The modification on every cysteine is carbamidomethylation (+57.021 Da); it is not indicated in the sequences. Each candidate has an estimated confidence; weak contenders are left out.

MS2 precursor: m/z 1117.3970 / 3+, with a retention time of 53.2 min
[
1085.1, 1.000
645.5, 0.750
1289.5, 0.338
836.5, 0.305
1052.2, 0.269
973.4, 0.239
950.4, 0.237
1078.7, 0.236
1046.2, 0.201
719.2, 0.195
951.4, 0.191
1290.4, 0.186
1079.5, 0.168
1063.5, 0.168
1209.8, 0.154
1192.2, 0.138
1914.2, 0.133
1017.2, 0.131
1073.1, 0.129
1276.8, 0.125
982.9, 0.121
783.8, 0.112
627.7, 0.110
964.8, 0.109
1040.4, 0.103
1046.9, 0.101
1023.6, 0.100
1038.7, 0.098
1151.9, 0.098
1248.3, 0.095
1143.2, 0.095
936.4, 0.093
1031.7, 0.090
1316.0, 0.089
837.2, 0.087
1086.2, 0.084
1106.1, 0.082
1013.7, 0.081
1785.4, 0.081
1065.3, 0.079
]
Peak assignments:
645.5,y11++
783.8,y13++
836.5,y7
950.4,y8
973.4,b8-H3PO4
1013.7,y17++
1031.7,b16++
1063.5,y9
1085.1,precursor-H3PO4+++
1151.9,b19-H3PO4++
1289.5,y11
1290.4,y11 M+1
1785.4,b14
Ranking:
* WTS[Phospho]DEEDKS[Phospho]SDDDDEFPELNGPFCAER (confidence 25%)
* WTS[Phospho]DEEDKSS[Phospho]DDDDEFPELNGPFCAER (confidence 25%)
* WT[Phospho]SDEEDKS[Phospho]SDDDDEFPELNGPFCAER (confidence 10%)
* WT[Phospho]SDEEDKSS[Phospho]DDDDEFPELNGPFCAER (confidence 10%)
Measured neutral mass: 3349.169 Da

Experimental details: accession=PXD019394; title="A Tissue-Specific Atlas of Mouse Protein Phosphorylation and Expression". Sample organism: Mus musculus. Sample conditions: run type: fraction series; material: testis; extract: phosphopeptides, SCX-IMAC enrichment; fraction: 9. Enzymatic digestion was performed using trypsin. Acquired on LTQ Orbitrap with CID. Expect fragment mass errors of up to 0.5 m/z.